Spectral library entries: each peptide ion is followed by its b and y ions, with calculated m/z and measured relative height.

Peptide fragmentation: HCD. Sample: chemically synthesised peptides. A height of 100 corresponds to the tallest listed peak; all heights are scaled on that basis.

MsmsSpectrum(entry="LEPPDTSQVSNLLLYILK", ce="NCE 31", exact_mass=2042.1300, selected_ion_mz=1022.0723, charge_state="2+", msms={
    147.113: (10, "y1"),
    243.134: (10, "b2"),
    260.197: (22, "y2"),
    373.281: (10, "y3"),
    536.344: (12, "y4"),
    649.428: (5, "y5"),
    762.512: (3, "y6"),
    852.483: (8, "y15 2+"),
    875.596: (2, "y7"),
    901.009: (100, "y16 2+"),
    989.639: (2, "y8"),
    1076.671: (10, "y9"),
    1175.740: (6, "y10"),
    1303.798: (1, "y11"),
    1390.830: (3, "y12"),
    1491.878: (3, "y13"),
    1606.905: (2, "y14"),
    1703.958: (3, "y15"),
    1801.011: (1, "y16")
})

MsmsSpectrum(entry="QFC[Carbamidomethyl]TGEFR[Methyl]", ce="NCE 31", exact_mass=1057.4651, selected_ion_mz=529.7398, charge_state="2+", msms={
    189.135: (16, "y1"),
    276.134: (13, "b2"),
    336.203: (51, "y2"),
    392.176: (13, "y6 2+"),
    436.165: (4, "b3"),
    465.246: (12, "y3"),
    522.267: (75, "y4"),
    623.315: (92, "y5"),
    783.345: (100, "y6"),
    930.414: (14, "y7")
})

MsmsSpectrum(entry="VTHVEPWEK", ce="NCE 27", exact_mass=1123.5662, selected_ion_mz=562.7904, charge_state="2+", msms={
    147.113: (8, "y1"),
    201.123: (5, "b2"),
    276.155: (4, "y2"),
    338.182: (15, "b3"),
    437.251: (7, "b4"),
    462.235: (1, "y3"),
    462.732: (100, "y7 2+"),
    513.256: (35, "y8 2+"),
    559.287: (19, "y4"),
    566.293: (10, "b5"),
    663.346: (1, "b6"),
    688.330: (13, "y5"),
    787.398: (23, "y6"),
    849.425: (3, "b7"),
    924.457: (11, "y7"),
    978.468: (5, "b8"),
    1025.505: (1, "y8")
})

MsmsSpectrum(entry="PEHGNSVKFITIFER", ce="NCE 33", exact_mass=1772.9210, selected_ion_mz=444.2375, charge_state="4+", msms={
    175.119: (30, "y1"),
    182.584: (3, "b3 2+"),
    226.119: (8, "y3 2+"),
    227.103: (5, "b2"),
    268.117: (4, "b5 2+"),
    304.162: (25, "y2"),
    311.633: (3, "b6 2+"),
    364.162: (5, "b3"),
    421.183: (2, "b4"),
    425.214: (2, "b8 2+"),
    451.230: (100, "y3"),
    498.749: (10, "b9 2+"),
    535.226: (3, "b5"),
    555.291: (3, "b10 2+"),
    564.314: (29, "y4"),
    605.814: (1, "b11 2+"),
    622.258: (9, "b6"),
    665.362: (16, "y5"),
    721.326: (17, "b7"),
    778.446: (2, "y6"),
    849.421: (5, "b8"),
    925.514: (1, "y7")
})

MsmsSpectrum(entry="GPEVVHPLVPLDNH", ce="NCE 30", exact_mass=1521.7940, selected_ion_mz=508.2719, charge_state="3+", msms={
    155.081: (38, "b2"),
    156.077: (24, "y1"),
    270.120: (22, "y2"),
    284.124: (24, "b3"),
    298.145: (39, "y5 2+"),
    347.680: (2, "y6 2+"),
    358.690: (3, "b7 2+"),
    383.193: (6, "b4"),
    385.147: (14, "y3"),
    415.232: (10, "b8 2+"),
    452.748: (16, "y8 2+"),
    464.766: (2, "b9 2+"),
    482.261: (3, "b5"),
    498.231: (12, "y4"),
    521.277: (20, "y9 2+"),
    570.812: (4, "y10 2+"),
    595.283: (100, "y5"),
    619.320: (15, "b6"),
    620.346: (15, "y11 2+"),
    684.867: (31, "y12 2+"),
    694.352: (16, "y6"),
    807.436: (4, "y7"),
    829.457: (11, "b8"),
    904.489: (30, "y8"),
    928.525: (10, "b9"),
    1041.548: (2, "y9")
})

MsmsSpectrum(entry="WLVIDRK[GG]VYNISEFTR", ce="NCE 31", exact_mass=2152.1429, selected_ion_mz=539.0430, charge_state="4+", msms={
    175.119: (7, "y1"),
    212.121: (2, "y3 2+"),
    276.167: (6, "y2"),
    300.171: (20, "b2"),
    320.158: (3, "y5 2+"),
    399.239: (7, "b3"),
    423.235: (33, "y3"),
    552.278: (48, "y4"),
    562.832: (1, "b8 2+"),
    618.667: (2, "y14 3+"),
    627.350: (1, "b5"),
    639.310: (100, "y5"),
    644.364: (3, "b9 2+"),
    656.362: (3, "y15 3+"),
    701.385: (5, "b10 2+"),
    752.394: (9, "y6"),
    757.928: (1, "b11 2+"),
    821.421: (4, "y12 2+"),
    866.437: (5, "y7"),
    877.963: (6, "y13 2+"),
    1029.500: (3, "y8")
})

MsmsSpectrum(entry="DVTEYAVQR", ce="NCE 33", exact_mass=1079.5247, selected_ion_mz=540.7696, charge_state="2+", msms={
    175.119: (11, "y1"),
    215.103: (30, "b2"),
    303.178: (10, "y2"),
    316.150: (8, "b3"),
    402.246: (16, "y3"),
    445.193: (2, "b4"),
    473.283: (38, "y4"),
    636.346: (100, "y5"),
    765.389: (41, "y6"),
    866.437: (93, "y7")
})

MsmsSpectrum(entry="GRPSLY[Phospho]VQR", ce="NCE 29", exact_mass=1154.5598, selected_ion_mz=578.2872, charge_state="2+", msms={
    175.119: (17, "y1"),
    214.130: (57, "b2"),
    303.178: (3, "y2"),
    377.668: (3, "b6 2+"),
    398.215: (3, "b4"),
    402.246: (2, "y3"),
    471.726: (29, "y7 2+"),
    511.299: (3, "b5"),
    549.776: (1, "y8 2+"),
    645.276: (4, "y4"),
    754.328: (7, "b6"),
    758.360: (5, "y5"),
    845.392: (5, "y6"),
    853.397: (9, "b7"),
    942.444: (100, "y7"),
    981.455: (16, "b8")
})

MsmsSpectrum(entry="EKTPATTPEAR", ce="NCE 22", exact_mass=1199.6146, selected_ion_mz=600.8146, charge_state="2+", msms={
    175.119: (2, "y1"),
    246.156: (11, "y2"),
    258.145: (26, "b2"),
    359.193: (61, "b3"),
    421.722: (8, "y8 2+"),
    472.251: (27, "y4"),
    527.282: (2, "b5"),
    536.293: (6, "y10 2+"),
    573.299: (6, "y5"),
    674.347: (5, "y6"),
    745.384: (3, "y7"),
    842.437: (100, "y8"),
    943.484: (39, "y9"),
    955.473: (6, "b9")
})